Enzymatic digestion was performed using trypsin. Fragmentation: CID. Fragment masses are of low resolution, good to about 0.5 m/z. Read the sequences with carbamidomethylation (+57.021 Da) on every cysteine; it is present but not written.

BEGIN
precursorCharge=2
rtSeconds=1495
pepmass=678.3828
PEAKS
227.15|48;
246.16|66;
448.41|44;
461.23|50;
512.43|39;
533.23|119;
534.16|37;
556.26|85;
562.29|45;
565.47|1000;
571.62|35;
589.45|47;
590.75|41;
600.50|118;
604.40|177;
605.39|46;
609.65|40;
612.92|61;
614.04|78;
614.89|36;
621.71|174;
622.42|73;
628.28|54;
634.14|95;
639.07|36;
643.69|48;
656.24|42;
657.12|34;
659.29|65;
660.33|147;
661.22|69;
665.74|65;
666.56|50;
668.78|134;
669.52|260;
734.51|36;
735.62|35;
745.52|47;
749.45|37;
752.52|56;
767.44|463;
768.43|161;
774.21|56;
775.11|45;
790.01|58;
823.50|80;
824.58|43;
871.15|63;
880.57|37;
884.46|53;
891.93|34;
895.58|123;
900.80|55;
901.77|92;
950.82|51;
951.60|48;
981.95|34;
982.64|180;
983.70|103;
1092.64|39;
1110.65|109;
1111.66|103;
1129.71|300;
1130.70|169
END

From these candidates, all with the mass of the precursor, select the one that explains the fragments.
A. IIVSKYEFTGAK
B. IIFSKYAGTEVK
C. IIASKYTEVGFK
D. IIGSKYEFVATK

B
How many b and y ions does each candidate match? 5 for A, 19 for B, 5 for C and 5 for D.

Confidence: 0.99
Peak labels: 246.16: y2, 533.23: y5, 604.40: y6, 767.44: y7, 895.58: y8, 448.41: y8²⁺, 982.64: y9, 1129.71: y10, 565.47: y10²⁺, 227.15: b2, 461.23: b4, 589.45: b5, 752.52: b6, 823.50: b7, 880.57: b8, 1110.65: b10, 749.45: y7-H2O, 734.51: b6-H2O, 1092.64: b10-H2O, 669.52: parent-H2O²⁺, 534.16: y5 isotope, 605.39: y6 isotope, 768.43: y7 isotope, 824.58: b7 isotope, 983.70: y9 isotope, 1130.70: y10 isotope